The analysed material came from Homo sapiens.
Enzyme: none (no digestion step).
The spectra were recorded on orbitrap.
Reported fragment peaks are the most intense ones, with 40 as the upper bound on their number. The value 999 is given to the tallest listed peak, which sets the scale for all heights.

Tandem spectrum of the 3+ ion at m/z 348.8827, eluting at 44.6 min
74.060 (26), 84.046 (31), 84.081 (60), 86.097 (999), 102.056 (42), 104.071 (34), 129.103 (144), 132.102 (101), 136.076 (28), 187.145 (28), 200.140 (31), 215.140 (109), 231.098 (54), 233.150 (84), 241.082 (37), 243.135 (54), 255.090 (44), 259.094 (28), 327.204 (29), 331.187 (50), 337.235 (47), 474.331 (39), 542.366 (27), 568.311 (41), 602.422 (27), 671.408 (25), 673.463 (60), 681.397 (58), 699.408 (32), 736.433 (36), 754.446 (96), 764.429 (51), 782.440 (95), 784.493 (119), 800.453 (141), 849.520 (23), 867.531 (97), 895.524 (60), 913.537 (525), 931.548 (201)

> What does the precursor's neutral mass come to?
Applying (m/z − 1.00728) × 3 yields 1043.626 Da.

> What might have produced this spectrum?
LEEAKKITI (99%)

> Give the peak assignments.
86.097 = L/I immonium, 913.537 = b8, 931.548 = y8, 784.493 = y7-H2O, 215.140 = a2, 132.102 = y1, 233.150 = y2, 673.463 = y6, 84.081 = K-NH3 immonium, 895.524 = b8-H2O, 681.397 = b6-H2O, 243.135 = b2, 231.098 = int(EE-CO), 337.235 = y6^2, 102.056 = E immonium, 474.331 = y4, 241.082 = int(EE-H2O), 699.408 = b6, 200.140 = int(AK), 84.046 = E-H2O immonium, 259.094 = int(EE), 602.422 = y5, 74.060 = T immonium, 671.408 = a6